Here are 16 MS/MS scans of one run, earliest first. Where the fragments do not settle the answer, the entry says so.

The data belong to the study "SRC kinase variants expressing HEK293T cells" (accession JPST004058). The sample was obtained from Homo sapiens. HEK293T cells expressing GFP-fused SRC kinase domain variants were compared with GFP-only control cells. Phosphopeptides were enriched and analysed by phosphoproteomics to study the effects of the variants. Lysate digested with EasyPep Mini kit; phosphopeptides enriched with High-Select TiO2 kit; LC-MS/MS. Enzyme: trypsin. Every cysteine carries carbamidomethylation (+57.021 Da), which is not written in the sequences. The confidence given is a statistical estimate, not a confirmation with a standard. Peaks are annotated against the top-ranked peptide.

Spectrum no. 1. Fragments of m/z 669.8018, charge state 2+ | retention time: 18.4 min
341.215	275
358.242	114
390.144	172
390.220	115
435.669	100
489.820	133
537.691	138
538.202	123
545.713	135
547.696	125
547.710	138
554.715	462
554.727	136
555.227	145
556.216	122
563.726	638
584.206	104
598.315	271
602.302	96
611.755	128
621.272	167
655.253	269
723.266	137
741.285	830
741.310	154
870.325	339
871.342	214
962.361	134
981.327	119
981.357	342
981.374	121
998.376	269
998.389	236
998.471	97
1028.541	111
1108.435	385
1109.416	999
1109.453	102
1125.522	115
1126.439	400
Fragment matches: 390.144 (y2 +Y[Phospho]K) | 741.285 (y5 +SYT) | 870.325 (y6 +E) | 435.669 (y6(2+)) | 998.389 (y7 +Q) | 1126.439 (y8 +Q) | 563.726 (y8(2+)) | 341.215 (b3 +VIQ) | 598.315 (b5 +QE) | 723.266 (y5-H2O) | 981.357 (y7-NH3) | 1108.435 (y8-H2O) | 1109.416 (y8-NH3) | 554.727 (y8-H2O(2+)) | 611.755 (y9-NH3(2+)) | 555.227 (y8-H2O(2+) M+1)
Proposed peptides: {"VIQQESYTY[Phospho]K": "65%", "VIQQESY[Phospho]TYK": "30%"}
Localization is not certain.
Protein match: Eukaryotic translation initiation factor 3 subunit E (EIF3E, P60228)

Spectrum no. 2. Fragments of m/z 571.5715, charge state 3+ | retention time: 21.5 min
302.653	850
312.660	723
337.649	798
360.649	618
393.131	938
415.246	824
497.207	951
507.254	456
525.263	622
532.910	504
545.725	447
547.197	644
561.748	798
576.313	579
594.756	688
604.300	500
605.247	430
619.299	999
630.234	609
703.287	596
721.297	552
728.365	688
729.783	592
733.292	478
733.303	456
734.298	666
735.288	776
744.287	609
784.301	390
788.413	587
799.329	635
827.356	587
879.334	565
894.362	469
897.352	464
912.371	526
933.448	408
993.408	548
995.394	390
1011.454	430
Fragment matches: 547.197 (y3 +Y[Phospho]ER) | 733.292 (y5 +SV) | 993.408 (y7 +PY) | 497.207 (y7(2+)) | 545.725 (y8(2+) +P) | 360.649 (b6(2+)) | 879.334 (y6-NH3) | 525.263 (b5-H3PO4) | 799.329 (b7-H2O)
Proposed peptides: {"ESKT[Phospho]PPPYSVY[Phospho]ER": "55%", "ES[Phospho]KTPPPYSVY[Phospho]ER": "30%"}
Localization is not certain.
Protein match: Dedicator of cytokinesis protein 4 (DOCK4, Q8N1I0)

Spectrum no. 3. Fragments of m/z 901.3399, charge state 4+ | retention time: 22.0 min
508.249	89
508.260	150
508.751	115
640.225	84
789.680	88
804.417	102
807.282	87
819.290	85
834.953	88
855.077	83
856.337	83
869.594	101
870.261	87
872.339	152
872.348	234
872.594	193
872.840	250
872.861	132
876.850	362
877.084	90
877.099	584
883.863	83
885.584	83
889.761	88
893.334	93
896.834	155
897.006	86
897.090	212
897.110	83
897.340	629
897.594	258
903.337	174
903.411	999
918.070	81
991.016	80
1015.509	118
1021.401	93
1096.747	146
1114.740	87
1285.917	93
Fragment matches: 804.417 (y7) | 1015.509 (y9 +PN) | 508.260 (y9(2+)) | 1114.740 (b28(3+)) | 1285.917 (b21-NH3(2+)) | 876.850 (precursor-H3PO4(4+)) | 896.834 (precursor-H2O(4+)) | 897.090 (precursor-NH3(4+)) | 877.099 (precursor-H3PO4(4+) M+1) | 897.340 (precursor-NH3(4+) M+1) | 897.594 (precursor-NH3(4+) M+2)
Proposed peptides: {"EGEET[Phospho]EGS[Phospho]EEDDKENDKTEEM[Oxidation]PNDSVLENK": "25%", "EGEETEGS[Phospho]EEDDKENDKT[Phospho]EEM[Oxidation]PNDSVLENK": "20%", "EGEET[Phospho]EGSEEDDKENDKT[Phospho]EEM[Oxidation]PNDSVLENK": "15%"}
Localization is not certain.

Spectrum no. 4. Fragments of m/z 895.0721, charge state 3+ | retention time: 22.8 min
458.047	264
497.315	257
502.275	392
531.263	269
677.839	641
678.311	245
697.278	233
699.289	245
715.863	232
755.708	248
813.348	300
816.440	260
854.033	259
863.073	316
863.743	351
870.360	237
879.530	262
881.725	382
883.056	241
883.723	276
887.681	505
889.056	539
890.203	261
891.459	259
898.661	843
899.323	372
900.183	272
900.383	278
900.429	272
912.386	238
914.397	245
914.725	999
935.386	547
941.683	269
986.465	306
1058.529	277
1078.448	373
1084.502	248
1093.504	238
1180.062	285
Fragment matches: 1058.529 (y9) | 677.839 (y12(2+) +PQA) | 813.348 (b15(2+)) | 870.360 (b16(2+) +N) | 891.459 (y17-H3PO4(2+)) | 1093.504 (b21-H3PO4(2+)) | 889.056 (precursor-H2O(3+))
Proposed peptides: {"SGT[Phospho]PPRQGSITS[Phospho]PQANEQSVTPQR": "15%", "S[Phospho]GT[Phospho]PPRQGSITSPQANEQSVTPQR": "10%", "S[Phospho]GTPPRQGSITS[Phospho]PQANEQSVTPQR": "10%", "SGT[Phospho]PPRQGS[Phospho]ITSPQANEQSVTPQR": "5%"}
Localization is not certain.

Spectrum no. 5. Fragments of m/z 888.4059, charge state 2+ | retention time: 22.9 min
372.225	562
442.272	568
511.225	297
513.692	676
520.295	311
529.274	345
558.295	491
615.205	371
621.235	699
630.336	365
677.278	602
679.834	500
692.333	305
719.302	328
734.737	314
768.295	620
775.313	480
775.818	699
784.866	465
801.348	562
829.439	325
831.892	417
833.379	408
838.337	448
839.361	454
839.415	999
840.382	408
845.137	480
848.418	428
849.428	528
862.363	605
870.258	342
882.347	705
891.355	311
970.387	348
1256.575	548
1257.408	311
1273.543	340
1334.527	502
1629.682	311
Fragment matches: 768.295 (y5) | 882.347 (y6 +N) | 1334.527 (y10) | 775.313 (y12(2+) +SQ) | 442.272 (b4) | 1629.682 (b13) | 839.415 (precursor-H3PO4(2+)) | 775.818 (y12(2+) M+1)
Proposed peptides: {"LISQDIHSNTY[Phospho]NYK": "55%", "LISQDIHSNTYNY[Phospho]K": "35%"}
Localization is not certain.
Protein match: 60S ribosomal export protein NMD3 (NMD3, Q96D46)

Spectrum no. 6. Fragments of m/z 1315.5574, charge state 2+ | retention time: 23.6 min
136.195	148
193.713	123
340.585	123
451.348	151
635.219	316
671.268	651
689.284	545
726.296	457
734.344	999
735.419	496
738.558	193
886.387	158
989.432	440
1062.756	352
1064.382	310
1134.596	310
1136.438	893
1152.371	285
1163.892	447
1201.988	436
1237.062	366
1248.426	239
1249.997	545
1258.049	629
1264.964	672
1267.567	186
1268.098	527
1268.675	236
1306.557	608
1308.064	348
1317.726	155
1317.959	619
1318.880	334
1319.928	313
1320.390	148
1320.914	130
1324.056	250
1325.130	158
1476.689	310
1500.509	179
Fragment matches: 734.344 (y8) | 1476.689 (y16) | 1306.557 (precursor-H2O(2+))
Proposed peptides: {"S[Phospho]PSEESAPTTSPESVSGSVPSSGSSGR": "50%"}

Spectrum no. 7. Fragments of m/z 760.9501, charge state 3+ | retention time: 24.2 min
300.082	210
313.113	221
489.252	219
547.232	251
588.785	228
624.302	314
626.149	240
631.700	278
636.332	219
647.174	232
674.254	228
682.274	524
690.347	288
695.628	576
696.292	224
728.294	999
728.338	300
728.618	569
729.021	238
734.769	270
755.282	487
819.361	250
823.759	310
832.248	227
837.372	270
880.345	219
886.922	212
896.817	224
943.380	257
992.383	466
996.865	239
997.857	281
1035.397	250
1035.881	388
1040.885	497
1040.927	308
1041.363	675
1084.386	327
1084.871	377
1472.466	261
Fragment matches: no assignments
Proposed peptides: unidentified

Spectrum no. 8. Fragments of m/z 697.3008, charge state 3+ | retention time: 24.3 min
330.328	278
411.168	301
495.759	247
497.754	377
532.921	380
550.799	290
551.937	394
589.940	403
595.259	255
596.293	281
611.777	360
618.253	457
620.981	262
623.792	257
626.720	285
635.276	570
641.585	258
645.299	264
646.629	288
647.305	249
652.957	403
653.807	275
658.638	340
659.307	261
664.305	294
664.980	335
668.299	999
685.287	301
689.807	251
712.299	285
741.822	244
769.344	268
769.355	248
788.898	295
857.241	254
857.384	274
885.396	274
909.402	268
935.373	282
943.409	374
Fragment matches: 411.168 (y3 +S[Phospho]PK) | 668.299 (y6 +GSL) | 769.344 (y7 +T) | 909.402 (b10-H3PO4)
Proposed peptides: {"S[Phospho]TPSHGSVSSLNSTGSLS[Phospho]PK": "15%", "STPSHGS[Phospho]VSSLNSTGSLS[Phospho]PK": "10%", "STPSHGSVS[Phospho]SLNSTGSLS[Phospho]PK": "10%", "STPSHGSVSS[Phospho]LNSTGSLS[Phospho]PK": "5%"}
Localization is not certain.

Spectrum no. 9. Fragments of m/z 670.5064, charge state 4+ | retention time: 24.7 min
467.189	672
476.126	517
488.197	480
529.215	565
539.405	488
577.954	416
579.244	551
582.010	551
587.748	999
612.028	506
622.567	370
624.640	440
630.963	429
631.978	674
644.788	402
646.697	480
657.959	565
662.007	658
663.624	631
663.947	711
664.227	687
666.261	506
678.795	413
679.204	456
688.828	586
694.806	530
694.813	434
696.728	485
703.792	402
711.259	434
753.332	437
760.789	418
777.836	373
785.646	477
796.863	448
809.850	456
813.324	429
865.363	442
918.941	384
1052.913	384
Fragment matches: 587.748 (y8(2+)) | 694.813 (y10(2+) +TL) | 809.850 (y12(2+) +DD) | 1052.913 (y15(2+) +DY[Phospho]Q) | 696.728 (b10(2+)) | 579.244 (y8-NH3(2+)) | 865.363 (y13-NH3(2+)) | 666.261 (precursor-NH3(4+))
Proposed peptides: {"ECERDY[Phospho]QDDTLELY[Phospho]NREDR": "90%"}
Mass error: -1.1 ppm; Explained intensity: 21%; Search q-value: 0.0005; Protein match: YLP motif-containing protein 1 (YLPM1, P49750)

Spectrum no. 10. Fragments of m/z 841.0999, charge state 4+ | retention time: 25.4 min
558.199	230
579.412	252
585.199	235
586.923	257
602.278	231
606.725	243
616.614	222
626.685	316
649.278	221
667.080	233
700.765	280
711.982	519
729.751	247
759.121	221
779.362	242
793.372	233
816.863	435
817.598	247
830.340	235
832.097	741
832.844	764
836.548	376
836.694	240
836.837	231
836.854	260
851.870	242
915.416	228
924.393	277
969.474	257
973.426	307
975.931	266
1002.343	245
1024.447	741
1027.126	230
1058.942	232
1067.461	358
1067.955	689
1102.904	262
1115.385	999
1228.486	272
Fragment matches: no assignments
Proposed peptides: no confident match

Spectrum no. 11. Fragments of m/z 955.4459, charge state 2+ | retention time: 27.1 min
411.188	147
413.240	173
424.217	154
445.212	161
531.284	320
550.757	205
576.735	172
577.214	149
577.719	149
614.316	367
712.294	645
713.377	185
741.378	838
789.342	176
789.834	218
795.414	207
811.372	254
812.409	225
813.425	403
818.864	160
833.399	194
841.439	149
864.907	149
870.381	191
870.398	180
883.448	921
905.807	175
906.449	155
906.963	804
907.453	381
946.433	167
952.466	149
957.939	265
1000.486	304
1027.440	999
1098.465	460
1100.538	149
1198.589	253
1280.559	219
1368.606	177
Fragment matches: 531.284 (y5) | 712.294 (y6 +T[Phospho]) | 811.372 (y7 +V) | 1027.440 (y9 +SE) | 1098.465 (y10 +A) | 1368.606 (y13 +AQA) | 870.398 (y16(2+) +ELE) | 413.240 (b4) | 741.378 (b7 +EAQ) | 812.409 (b8 +A) | 883.448 (b9 +A) | 1198.589 (b12 +SEV) | 614.316 (y6-H3PO4) | 713.377 (y7-H3PO4) | 1000.486 (y10-H3PO4) | 576.735 (y11-NH3(2+)) | 1280.559 (y12-NH3) | 952.466 (b10-H2O) | 906.449 (precursor-H3PO4(2+)) | 946.433 (precursor-H2O(2+))
Proposed peptides: {"VAELEAQAASEVT[Phospho]PTGEK": "55%", "VAELEAQAASEVTPT[Phospho]GEK": "45%"}
Localization is not certain.
Protein match: Homer protein homolog 3 (HOMER3, Q9NSC5)

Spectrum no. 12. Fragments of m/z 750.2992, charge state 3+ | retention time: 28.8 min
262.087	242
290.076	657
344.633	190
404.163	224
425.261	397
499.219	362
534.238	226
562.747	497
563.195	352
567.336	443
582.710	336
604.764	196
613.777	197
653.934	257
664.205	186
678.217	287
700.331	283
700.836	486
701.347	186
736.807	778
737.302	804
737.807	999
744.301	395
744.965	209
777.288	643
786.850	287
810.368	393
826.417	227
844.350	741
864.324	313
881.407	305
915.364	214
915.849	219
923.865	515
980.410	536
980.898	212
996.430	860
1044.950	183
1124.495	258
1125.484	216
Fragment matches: 425.261 (y3 +HIR) | 567.336 (y5 +AA) | 810.368 (y6 +Y[Phospho]) | 881.407 (y7 +A) | 996.430 (y8 +D) | 534.238 (y9(2+) +A) | 1124.495 (y10 +G) | 562.747 (y10(2+)) | 736.807 (y13(2+) +SCT) | 923.865 (y16(2+) +CDV) | 980.410 (y17(2+) +L) | 290.076 (b2 +CE) | 563.195 (b4 +LC) | 678.217 (b5 +D) | 777.288 (b6 +V) | 864.324 (b7 +S) | 604.764 (y11-NH3(2+)) | 915.364 (y16-NH3(2+)) | 262.087 (a2) | 744.301 (precursor-H2O(3+)) | 737.302 (y13(2+) M+1) | 737.807 (y13(2+) M+2)
Proposed peptides: {"CELCDVSCTGADAY[Phospho]AAHIR": "99%"}
Mass error: +0.4 ppm; Explained intensity: 67%; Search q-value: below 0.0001; Protein match: Zinc finger RNA-binding protein (ZFR, Q96KR1)

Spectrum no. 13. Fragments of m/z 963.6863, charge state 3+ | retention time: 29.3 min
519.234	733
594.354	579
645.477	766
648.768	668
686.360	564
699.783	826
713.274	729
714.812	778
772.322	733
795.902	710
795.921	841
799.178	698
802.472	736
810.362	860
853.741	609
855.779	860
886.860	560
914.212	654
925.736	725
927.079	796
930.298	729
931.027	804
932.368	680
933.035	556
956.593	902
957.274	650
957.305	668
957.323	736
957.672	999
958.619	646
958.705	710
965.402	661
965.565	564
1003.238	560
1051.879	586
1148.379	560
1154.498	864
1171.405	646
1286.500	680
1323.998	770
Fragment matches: 810.362 (y7) | 1154.498 (y10 +SQE) | 1148.379 (b18(2+)) | 648.768 (y11-H2O(2+)) | 931.027 (precursor-H3PO4(3+)) | 957.672 (precursor-H2O(3+))
Proposed peptides: {"SKDY[Phospho]DVY[Phospho]SDNDICSQESEDNFAK": "30%", "S[Phospho]KDYDVY[Phospho]SDNDICSQESEDNFAK": "10%", "S[Phospho]KDY[Phospho]DVYSDNDICSQESEDNFAK": "5%", "SKDYDVY[Phospho]S[Phospho]DNDICSQESEDNFAK": "5%"}
Localization is not certain.

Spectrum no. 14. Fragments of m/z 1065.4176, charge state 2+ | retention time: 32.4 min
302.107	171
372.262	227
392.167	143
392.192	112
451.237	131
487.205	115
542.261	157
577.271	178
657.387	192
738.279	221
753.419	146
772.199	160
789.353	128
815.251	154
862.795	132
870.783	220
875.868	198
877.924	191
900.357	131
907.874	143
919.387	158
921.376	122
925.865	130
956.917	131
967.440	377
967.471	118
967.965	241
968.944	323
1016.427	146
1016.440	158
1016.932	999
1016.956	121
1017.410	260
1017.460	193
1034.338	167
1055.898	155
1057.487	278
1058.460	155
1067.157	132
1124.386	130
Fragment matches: 392.167 (y3 +CGR) | 1016.427 (precursor-H3PO4(2+))
Proposed peptides: {"AASIENVLQDS[Phospho]S[Phospho]PEHCGR": "30%", "AAS[Phospho]IENVLQDSS[Phospho]PEHCGR": "20%", "AAS[Phospho]IENVLQDS[Phospho]SPEHCGR": "10%"}
Localization is not certain.

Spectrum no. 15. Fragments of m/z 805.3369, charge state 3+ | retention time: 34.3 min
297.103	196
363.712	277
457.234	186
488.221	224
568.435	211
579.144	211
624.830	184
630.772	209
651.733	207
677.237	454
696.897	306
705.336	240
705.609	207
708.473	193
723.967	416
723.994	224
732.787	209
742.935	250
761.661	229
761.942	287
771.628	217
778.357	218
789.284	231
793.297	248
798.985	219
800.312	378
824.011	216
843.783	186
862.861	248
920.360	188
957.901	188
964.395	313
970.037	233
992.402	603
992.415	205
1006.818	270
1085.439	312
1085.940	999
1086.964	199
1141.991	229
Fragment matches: 862.861 (y14(2+)) | 920.360 (y15(2+) +D) | 992.402 (y17(2+) +GS) | 1085.439 (y18(2+) +W) | 723.967 (y18(3+)) | 1141.991 (y19(2+) +L) | 761.661 (y19(3+)) | 732.787 (b12(2+)) | 1085.940 (b18(2+))
Proposed peptides: {"MLWGSDPY[Phospho]PHAEPQQATT[Phospho]PK": "60%", "MLWGSDPY[Phospho]PHAEPQQAT[Phospho]TPK": "20%"}
Localization is not certain.
Protein match: Protein PRRC2C (PRRC2C, Q9Y520)

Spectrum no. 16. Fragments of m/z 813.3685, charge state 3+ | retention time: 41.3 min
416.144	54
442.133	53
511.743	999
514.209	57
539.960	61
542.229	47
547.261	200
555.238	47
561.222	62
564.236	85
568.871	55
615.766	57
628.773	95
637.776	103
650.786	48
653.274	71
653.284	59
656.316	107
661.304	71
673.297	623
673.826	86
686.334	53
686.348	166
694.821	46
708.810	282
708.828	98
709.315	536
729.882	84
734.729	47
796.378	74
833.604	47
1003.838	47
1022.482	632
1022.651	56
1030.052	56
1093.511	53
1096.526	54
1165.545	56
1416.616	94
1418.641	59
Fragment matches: 796.378 (y6) | 1022.482 (y8 +PE) | 511.743 (y8(2+)) | 1093.511 (y9 +A) | 547.261 (y9(2+)) | 656.316 (y11(2+) +FA) | 686.348 (b6) | 564.236 (b9(2+) +PY[Phospho]T) | 637.776 (b10(2+) +F) | 673.297 (b11(2+) +A) | 1416.616 (b12 +A) | 708.810 (b12(2+)) | 555.238 (b9-H2O(2+)) | 628.773 (b10-H2O(2+))
Proposed peptides: {"ATRDELPY[Phospho]TFAAPESYEELR": "90%"}
Mass error: -0.1 ppm; Explained intensity: 64%; Protein match: Nucleolar protein 14 (NOP14, P78316)